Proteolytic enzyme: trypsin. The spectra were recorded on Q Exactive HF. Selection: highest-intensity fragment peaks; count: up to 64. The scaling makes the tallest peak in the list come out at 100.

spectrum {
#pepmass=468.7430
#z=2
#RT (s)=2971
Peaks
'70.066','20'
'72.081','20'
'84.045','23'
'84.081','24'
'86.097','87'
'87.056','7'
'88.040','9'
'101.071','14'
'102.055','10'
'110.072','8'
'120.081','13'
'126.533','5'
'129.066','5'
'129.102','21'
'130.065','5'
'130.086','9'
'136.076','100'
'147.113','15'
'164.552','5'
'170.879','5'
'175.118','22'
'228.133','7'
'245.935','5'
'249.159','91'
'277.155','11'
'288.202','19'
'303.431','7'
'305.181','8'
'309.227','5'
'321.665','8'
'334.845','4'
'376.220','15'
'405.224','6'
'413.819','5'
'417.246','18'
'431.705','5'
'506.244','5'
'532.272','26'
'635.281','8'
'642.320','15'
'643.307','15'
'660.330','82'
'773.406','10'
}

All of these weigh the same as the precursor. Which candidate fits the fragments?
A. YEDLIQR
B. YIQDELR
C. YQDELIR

Candidate B. Tally of matched b and y ions: 2 for A, 7 for B and 3 for C.

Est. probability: 0.99
Peak identities: {"175.118": "y1", "288.202": "y2", "417.246": "y3", "532.272": "y4", "660.330": "y5", "773.406": "y6", "277.155": "b2", "642.320": "y5-H2O", "643.307": "y5-NH3", "321.665": "y5-H2O(2+)", "249.159": "a2", "84.045": "E-H2O immonium", "86.097": "L/I immonium", "88.040": "D immonium", "101.071": "Q immonium", "102.055": "E immonium", "136.076": "Y immonium"}